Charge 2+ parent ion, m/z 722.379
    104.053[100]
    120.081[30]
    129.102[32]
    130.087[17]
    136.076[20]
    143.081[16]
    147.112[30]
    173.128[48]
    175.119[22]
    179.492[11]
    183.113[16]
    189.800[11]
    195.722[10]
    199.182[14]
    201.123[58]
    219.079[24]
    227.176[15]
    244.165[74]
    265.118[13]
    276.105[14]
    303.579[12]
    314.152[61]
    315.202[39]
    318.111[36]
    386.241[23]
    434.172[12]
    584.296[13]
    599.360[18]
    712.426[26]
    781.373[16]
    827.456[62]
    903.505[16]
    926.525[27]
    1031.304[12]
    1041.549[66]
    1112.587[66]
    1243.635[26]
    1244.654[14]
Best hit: ISMADVDLNVAAPK
Confidence: 0.99
Calculated mass: 1442.7439 Da; Bonds covered: 11 of 13; Neutral mass: 1442.743 Da; Order not shown by the fragments: I1-S2, N9-V10
Fragment annotation: 104.053: imm M, 129.102: y1-H2O, 130.087: y1-NH3, 143.081: internal AA, 147.112: y1, 173.128: a2, 183.113: b2-H2O, 201.123: b2, 219.079: internal SM, 244.165: y2, 314.152: b3-H2O, 315.202: y3, 318.111: internal MAD, 386.241: y4, 599.360: y6, 712.426: y7, 827.456: y8, 926.525: y9, 1041.549: y10, 1112.587: y11, 1243.635: y12

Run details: Sample source (organism): Bos taurus. The sample: strain: German Holstein; material: kidney cortex and medulla; medium: total mixed ration, 15% crude protein. The enzyme used for digestion was trypsin. The experiment used Q Exactive HF as its mass spectrometer.